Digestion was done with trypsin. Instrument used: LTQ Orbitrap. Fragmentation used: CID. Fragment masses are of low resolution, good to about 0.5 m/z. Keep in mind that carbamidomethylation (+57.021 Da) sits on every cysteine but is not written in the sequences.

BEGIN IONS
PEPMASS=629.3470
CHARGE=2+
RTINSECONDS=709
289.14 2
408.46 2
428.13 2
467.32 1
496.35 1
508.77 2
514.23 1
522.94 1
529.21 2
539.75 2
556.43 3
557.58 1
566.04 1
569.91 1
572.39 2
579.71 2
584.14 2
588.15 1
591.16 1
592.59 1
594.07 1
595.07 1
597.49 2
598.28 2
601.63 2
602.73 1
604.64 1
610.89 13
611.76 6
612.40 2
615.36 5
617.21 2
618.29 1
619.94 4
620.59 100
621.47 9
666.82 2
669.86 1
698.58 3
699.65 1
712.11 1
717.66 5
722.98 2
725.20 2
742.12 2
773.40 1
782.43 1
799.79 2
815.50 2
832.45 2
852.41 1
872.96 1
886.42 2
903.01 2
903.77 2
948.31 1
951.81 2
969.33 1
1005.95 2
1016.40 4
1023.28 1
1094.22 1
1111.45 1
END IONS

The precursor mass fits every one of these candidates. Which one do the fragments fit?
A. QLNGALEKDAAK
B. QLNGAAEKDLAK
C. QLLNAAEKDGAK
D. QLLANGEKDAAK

D, namely QLLANGEKDAAK.

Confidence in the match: 99%
Annotated peaks:
- y10 2+, 508.77
- p-H2O 2+, 620.59
- y10, 1016.40